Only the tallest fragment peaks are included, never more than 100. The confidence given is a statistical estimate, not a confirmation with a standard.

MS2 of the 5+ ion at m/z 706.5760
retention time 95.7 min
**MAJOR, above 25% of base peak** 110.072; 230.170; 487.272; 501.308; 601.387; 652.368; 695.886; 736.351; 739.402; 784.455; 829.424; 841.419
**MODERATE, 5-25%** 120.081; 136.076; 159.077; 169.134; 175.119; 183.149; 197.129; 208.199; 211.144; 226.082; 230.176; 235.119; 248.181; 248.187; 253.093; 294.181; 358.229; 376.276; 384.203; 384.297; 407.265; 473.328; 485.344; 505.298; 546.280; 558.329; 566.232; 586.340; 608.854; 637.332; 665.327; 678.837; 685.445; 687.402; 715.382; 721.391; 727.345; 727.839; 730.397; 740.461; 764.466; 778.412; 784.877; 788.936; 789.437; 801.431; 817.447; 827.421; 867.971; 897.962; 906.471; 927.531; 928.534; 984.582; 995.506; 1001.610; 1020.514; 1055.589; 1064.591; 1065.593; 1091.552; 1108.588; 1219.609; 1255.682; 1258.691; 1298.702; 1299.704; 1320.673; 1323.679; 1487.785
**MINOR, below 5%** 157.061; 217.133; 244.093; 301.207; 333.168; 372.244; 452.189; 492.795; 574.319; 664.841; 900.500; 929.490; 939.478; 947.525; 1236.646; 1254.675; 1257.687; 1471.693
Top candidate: (+229.16)-QFC(+57.02)LQNAQHDPLLTGVSSSTNPFRPQK(+229.16)
Estimated confidence: 99%
PTMs: a TMT 6/10/11-plex tag on the N-terminus, carbamidomethylation on C3 and a TMT 6/10/11-plex tag on K27 | Precursor mass error: +2.5 ppm | Share of listed intensity explained: 61% | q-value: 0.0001 | Observed mass: 3527.844 Da
Peak labels:
110.072 Imm-H
120.081 Imm-F
159.077 int(TG)
183.149 int(PL-CO)
211.144 int(PL)
230.170 tag ion
253.093 int(HD)
358.229 b1+
376.276 y1+
452.189 int(AQHD)
492.795 y6-NH3++
501.308 y6++
505.298 b2+
558.329 y7++
601.387 y3+
608.854 y8++
637.332 a3+
652.368 y9++
665.327 b3+
678.837 b9++
695.886 y10++
727.345 b10-H2O++
727.839 b10-NH3++
730.397 y11-H2O++
736.351 b10++
739.402 y11++
740.461 y4-NH3+
778.412 b4+
784.877 b11++
788.936 y12++
789.437 y12++ M+1
817.447 y13++
841.419 b12++
867.971 y14++
897.962 b13++
906.471 b5+
939.478 b14-H2O++
984.582 y6-NH3+
1001.610 y6+
1020.514 b6+
1091.552 b7+
1219.609 b8+
1471.693 b10+

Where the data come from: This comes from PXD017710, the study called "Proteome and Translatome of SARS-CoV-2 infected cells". The origin of the sample is Homo sapiens. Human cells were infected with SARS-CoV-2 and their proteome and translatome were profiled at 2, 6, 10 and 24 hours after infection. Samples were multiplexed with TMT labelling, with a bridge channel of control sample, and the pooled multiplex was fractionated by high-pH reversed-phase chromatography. Sample details: run type: fraction series; material: cells; fraction: 8. Digest: trypsin. Instrument = Q Exactive HF; fragmentation = HCD.